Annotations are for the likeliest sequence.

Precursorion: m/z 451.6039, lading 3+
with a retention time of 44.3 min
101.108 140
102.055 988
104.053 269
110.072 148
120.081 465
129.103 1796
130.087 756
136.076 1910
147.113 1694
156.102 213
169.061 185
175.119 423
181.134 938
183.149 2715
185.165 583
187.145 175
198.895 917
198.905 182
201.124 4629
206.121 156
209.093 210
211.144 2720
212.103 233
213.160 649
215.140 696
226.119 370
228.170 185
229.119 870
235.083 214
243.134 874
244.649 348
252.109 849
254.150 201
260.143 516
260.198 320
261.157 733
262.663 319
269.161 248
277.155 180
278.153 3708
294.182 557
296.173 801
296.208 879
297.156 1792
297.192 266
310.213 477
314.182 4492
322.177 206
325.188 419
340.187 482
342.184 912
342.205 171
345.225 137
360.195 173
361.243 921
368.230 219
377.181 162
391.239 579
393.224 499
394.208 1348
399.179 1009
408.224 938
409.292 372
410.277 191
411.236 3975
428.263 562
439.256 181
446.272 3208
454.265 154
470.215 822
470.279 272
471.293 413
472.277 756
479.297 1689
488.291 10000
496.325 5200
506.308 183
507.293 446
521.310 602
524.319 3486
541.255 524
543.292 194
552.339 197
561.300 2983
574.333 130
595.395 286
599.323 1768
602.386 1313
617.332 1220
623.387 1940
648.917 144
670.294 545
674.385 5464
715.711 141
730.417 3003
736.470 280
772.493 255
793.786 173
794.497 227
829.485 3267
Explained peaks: 101.11: a1 | 102.06: imm. E | 104.05: imm. M | 129.10: y1-H2O | 130.09: y1-NH3 | 147.11: y1 | 183.15: PI-CO internal | 185.17: IV-CO internal | 206.12: b4²⁺ | 211.14: PI internal | 212.10: NP internal | 213.16: IV internal | 215.14: LE-CO internal | 243.13: LE internal | 244.65: y4²⁺ | 254.15: b5-NH3²⁺ | 260.14: y2-H2O | 262.66: b5²⁺ | 278.15: y2 | 296.17: b3-H2O | 297.16: b3-NH3 | 310.21: PIV internal | 314.18: b3 | 322.18: LEP-H2O internal | 325.19: NPI internal | 340.19: LEP internal | 342.18: PIM internal | 342.21: VLE internal | 391.24: y3 | 393.22: b4-H2O | 394.21: b4-NH3 | 411.24: b4 | 439.26: VLEP internal | 470.28: y4-H2O | 488.29: y4 | 496.33: a5 | 506.31: b5-H2O | 507.29: b5-NH3 | 524.32: b5 | 552.34: PIVLE internal | 595.40: a6 | 599.32: y5-H2O | 617.33: y5 | 623.39: b6 | 730.42: y6 | 736.47: b7 | 829.49: y7
Candidates, best first: {"KANPIVLEPIMK": 0.99}
Elemental formula: C62H109N15O16S
Monoisotopic mass: 1351.7897 Da
Mass error: +0.1 ppm
Bonds covered: 9 of 11
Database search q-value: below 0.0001
Precursor neutral mass: 1351.790 Da
Stretches of unproven order: K1-N3
Probable second peptide in the scan: NHFAAEYIFNK [z=3] - 252.11: b2 | 261.16: y2 | 399.18: b3 | 408.22: y3 | 470.22: b4 | 521.31: y4 | 541.26: b5 | 670.29: b6

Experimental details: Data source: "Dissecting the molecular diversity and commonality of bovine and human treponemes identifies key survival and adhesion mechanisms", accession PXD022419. Sample details: organism: Treponema phagedenis; material: cell pellet. The peptides result from digestion with trypsin. The instrument in this experiment was Q Exactive.